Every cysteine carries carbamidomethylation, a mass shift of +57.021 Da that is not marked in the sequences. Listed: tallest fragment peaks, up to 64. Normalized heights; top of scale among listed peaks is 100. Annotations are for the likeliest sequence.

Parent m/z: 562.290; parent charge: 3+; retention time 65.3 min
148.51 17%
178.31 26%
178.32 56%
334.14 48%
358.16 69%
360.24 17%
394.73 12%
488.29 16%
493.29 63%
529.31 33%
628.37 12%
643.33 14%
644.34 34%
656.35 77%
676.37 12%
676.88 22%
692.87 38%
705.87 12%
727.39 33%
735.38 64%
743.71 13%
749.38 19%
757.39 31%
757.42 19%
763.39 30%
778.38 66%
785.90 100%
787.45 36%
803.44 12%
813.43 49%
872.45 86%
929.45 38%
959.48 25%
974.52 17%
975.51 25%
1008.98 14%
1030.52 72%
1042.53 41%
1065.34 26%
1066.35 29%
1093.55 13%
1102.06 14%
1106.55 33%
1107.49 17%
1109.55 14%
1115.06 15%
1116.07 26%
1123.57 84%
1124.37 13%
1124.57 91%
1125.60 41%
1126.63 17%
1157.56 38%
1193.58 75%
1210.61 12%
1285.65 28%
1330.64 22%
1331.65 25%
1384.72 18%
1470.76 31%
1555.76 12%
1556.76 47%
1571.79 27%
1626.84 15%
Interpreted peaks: z(5) = 529.31; z(6) = 644.34; z(7) = 757.42; z(8) = 872.45; z(9) = 959.48; z(10) = 1030.52; z(11) = 1193.58; z(12) = 1330.64; z(14) = 1555.76; z(14) 2+ = 778.38; c(4) = 493.29; c(5) = 656.35; c(6) = 727.39; c(8) = 929.45; c(9) = 1042.53; c(10) = 1157.56; c(11) = 1285.65; c(11) 2+ = 643.33; c(12) = 1384.72; c(12) 2+ = 692.87; c(13) 2+ = 757.39; c(14) 2+ = 785.90; z(12)+H = 1331.65; z(14)+H = 1556.76
Best match: IQPHYASDLDKVEGL (99%)
Modifications: none | Molecular formula: C75H117N19O25 | Bond coverage: 13 of 14 | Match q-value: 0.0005 | Protein: Angiotensinogen (AGT, P01019) | Species: Homo sapiens | Precursor neutral mass: 1683.848 Da | Order not fixed by the main ion series: Q2-P3

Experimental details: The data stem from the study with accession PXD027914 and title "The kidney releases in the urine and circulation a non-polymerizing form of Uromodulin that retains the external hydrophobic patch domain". Source species: Homo sapiens. Experimental condition: method: Orbitrap Fusion Lumos, chymotrypsin digest, EThcD. Peptides were generated by digestion with chymotrypsin. Fragmentation mode: EThcD.